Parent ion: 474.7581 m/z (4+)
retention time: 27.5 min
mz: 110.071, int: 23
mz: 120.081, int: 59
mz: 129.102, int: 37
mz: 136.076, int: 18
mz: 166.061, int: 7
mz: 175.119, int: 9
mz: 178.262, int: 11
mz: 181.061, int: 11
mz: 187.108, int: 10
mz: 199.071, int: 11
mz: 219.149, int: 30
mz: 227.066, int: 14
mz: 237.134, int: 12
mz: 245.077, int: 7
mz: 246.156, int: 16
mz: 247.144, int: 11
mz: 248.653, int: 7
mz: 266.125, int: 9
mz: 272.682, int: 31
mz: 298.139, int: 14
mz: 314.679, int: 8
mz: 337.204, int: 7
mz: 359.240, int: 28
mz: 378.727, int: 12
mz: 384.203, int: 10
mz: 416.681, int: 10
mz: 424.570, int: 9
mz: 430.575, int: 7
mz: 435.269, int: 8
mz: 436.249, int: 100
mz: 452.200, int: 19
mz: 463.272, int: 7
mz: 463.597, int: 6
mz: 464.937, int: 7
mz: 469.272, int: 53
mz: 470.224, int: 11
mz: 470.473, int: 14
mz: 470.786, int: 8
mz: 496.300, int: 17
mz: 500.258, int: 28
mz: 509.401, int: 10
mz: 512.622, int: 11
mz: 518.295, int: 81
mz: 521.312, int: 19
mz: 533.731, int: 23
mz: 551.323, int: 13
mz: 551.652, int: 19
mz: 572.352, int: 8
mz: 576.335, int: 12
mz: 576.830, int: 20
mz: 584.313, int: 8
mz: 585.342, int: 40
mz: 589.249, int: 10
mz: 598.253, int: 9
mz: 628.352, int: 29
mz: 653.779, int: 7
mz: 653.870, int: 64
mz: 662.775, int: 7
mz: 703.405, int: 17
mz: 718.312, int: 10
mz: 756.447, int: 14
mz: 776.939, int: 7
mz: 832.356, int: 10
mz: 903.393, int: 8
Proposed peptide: EDVFVHQTAIKKNNPR [99%]
PTMs: none
Chemical formula: C83H134N26O25
Explained intensity: 63%
Bond coverage: 12 of 15
Peaks accounted for:
m/z 110.071: H immonium
m/z 120.081: F immonium
m/z 175.119: y1
m/z 219.149: internal-VF-CO
m/z 227.066: b2-H2O
m/z 237.134: internal-VH
m/z 245.077: b2
m/z 247.144: internal-VF
m/z 266.125: internal-HQ
m/z 314.679: y5^2
m/z 378.727: y6^2
m/z 384.203: internal-FVH
m/z 435.269: y7^2
m/z 436.249: y11^3
m/z 469.272: y12^3
m/z 470.786: y8^2
m/z 500.258: y4
m/z 518.295: y13^3
m/z 521.312: y9^2
m/z 551.323: y14^3
m/z 551.652: y14^3 iso1
m/z 576.335: y10-H2O^2
m/z 576.830: y10-NH3^2
m/z 585.342: y10^2
m/z 628.352: y5
m/z 653.870: y11^2
m/z 703.405: y12^2
m/z 756.447: y6
m/z 776.939: y13^2

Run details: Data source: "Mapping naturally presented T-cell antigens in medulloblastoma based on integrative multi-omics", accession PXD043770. The sample under study is from Homo sapiens. The sample: material: brain tumor tissue; clinical group: medulloblastoma; extract: HLA class II immunoprecipitation (Tü39 and L243). Which protease was used? None; the peptides were measured undigested. For these measurements the instrument was Orbitrap Fusion Lumos and fragmentation was done by HCD.